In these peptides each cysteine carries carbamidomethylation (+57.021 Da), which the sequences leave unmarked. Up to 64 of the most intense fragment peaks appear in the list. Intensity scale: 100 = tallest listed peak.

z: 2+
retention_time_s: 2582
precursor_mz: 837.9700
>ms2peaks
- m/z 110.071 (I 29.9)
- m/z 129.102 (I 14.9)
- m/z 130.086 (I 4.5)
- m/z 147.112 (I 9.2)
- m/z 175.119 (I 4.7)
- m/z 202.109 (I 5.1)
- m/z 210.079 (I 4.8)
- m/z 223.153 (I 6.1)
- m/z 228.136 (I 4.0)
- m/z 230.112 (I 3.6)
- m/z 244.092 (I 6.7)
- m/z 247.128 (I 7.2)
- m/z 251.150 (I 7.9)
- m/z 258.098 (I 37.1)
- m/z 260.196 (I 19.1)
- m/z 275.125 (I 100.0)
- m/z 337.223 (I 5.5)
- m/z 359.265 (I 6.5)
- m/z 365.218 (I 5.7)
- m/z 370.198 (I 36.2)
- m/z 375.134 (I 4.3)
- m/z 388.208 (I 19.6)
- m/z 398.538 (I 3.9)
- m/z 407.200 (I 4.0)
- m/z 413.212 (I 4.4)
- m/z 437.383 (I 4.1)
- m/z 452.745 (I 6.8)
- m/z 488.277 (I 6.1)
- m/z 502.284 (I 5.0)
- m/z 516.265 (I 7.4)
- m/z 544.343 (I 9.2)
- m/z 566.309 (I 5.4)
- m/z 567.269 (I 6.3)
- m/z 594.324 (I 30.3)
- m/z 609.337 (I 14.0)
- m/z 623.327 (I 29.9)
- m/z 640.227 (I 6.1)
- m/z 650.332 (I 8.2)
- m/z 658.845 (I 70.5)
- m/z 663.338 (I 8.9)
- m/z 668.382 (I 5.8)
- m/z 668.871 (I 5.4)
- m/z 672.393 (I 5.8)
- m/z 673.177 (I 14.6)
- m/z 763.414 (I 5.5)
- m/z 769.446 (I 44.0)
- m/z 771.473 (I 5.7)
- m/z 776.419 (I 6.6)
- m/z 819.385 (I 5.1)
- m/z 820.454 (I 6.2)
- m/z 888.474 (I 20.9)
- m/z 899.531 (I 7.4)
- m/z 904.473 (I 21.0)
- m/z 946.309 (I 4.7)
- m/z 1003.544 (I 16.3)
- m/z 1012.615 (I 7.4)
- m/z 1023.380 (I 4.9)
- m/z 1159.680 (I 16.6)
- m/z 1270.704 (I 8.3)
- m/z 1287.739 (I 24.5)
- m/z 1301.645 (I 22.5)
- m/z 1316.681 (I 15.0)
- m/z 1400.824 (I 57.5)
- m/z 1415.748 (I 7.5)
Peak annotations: imm. H = 110.071, y1-H2O = 129.102, y1-NH3 = 130.086, y1 = 147.112, int(HL-CO) = 223.153, int(QV) = 228.136, a2 = 247.128, int(HL) = 251.150, y2 = 260.196, b2 = 275.125, y3 = 359.265, b3-H2O = 370.198, b3 = 388.208, int(VQNA) = 413.212, b7^2 = 452.745, b4 = 516.265, y5 = 544.343, b9^2 = 566.309, b10^2 = 623.327, b11-NH3^2 = 650.332, b11^2 = 658.845, b5 = 663.338, y13^2 = 769.446, y7 = 771.473, b6 = 776.419, y8 = 899.531, b7 = 904.473, b8 = 1003.544, y9 = 1012.615, y10 = 1159.680, y11-NH3 = 1270.704, y11 = 1287.739, b11 = 1316.681, y12 = 1400.824, b12 = 1415.748
Top candidate: HHLQFLQVQNAVIK [0.90]
Elemental formula: C77H123N23O19
Calculated monoisotopic mass: 1673.9366 Da
Backbone bonds with an ion: 13 of 13
Protein match: Abnormal spindle-like microcephaly-associated protein (ASPM, Q8IZT6)
Taxon: Homo sapiens
Precursor neutral mass: 1673.925 Da
Order not fixed by the main ion series: none

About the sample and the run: The biological source of the sample is Homo sapiens. Proteins were cut into peptides with trypsin. Fragment ions were generated by HCD.